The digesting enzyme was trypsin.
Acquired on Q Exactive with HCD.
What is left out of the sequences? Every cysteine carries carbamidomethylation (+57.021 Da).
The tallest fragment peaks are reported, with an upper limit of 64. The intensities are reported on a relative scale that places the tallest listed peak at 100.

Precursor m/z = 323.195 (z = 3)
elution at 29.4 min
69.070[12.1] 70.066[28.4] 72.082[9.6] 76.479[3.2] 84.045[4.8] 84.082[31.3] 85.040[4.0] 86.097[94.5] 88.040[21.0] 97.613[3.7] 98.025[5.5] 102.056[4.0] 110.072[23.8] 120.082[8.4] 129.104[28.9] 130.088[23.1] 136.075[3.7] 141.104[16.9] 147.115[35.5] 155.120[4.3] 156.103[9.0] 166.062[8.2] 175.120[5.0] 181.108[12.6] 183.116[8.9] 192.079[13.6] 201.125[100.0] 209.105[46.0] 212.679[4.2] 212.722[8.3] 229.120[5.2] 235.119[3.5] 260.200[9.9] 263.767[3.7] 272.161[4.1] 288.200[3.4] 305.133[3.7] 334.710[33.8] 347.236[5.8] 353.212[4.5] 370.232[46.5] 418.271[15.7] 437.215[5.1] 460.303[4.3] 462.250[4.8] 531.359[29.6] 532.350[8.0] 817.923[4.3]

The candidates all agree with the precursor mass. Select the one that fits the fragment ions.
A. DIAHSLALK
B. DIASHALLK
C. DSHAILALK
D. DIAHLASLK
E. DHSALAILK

Choice D, DIAHLASLK. The b and y ion matches total 7 for A, 5 for B, 2 for C, 9 for D and 2 for E.

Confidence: 99%
Peak assignments:
201.125  a2
86.097  immonium L/I
370.232  y7^2
209.105  int AH
147.115  y1
334.710  y6^2
84.082  immonium K-NH3
531.359  y5
129.104  y1-H2O
110.072  immonium H
130.088  y1-NH3
88.040  a1
418.271  y4
260.200  y2
347.236  y3
229.120  b2
437.215  b4
272.161  a3